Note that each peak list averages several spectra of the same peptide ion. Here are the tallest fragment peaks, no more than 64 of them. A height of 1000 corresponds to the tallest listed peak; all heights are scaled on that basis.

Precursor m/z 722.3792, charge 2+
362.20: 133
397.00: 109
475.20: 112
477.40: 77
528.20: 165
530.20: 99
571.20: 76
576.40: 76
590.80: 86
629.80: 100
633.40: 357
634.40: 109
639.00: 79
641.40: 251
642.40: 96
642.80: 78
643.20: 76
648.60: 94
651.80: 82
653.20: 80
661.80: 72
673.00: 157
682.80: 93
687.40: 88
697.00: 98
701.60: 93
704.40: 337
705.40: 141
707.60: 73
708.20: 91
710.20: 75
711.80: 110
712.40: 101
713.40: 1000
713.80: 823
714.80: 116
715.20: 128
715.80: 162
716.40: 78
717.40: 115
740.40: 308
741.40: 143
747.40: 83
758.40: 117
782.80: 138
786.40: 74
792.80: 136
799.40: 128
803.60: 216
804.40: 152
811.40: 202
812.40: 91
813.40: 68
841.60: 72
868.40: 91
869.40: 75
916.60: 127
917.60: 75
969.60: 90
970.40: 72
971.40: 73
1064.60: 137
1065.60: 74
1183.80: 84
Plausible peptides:
1. Q(pyro)ADVMIVAGTLTNK | 0.99
Chemical formula: C62H106N16O21S; Intensity explained: 50%; Stretches of unproven order: Q1-M5, T12-K14
Annotated peaks: 362.20 (y3), 475.20 (y4), 528.20 (b5), 576.40 (y5), 633.40 (y6), 634.40 (y6 M+1), 641.40 (b6), 642.40 (b6 M+1), 687.40 (y7-NH3), 704.40 (y7), 705.40 (y7 M+1), 712.40 (a7), 713.40 (prec-H2O++), 740.40 (b7), 741.40 (b7 M+1), 786.40 (y8-NH3), 803.60 (y8), 811.40 (b8), 812.40 (b8 M+1), 868.40 (b9), 916.60 (y9), 917.60 (y9 M+1), 969.60 (b10), 1064.60 (b11-H2O)

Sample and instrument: Origin (species): Danio rerio. The fragmentation method was CID. Fragments were measured at unit resolution, so match them within 0.5 m/z.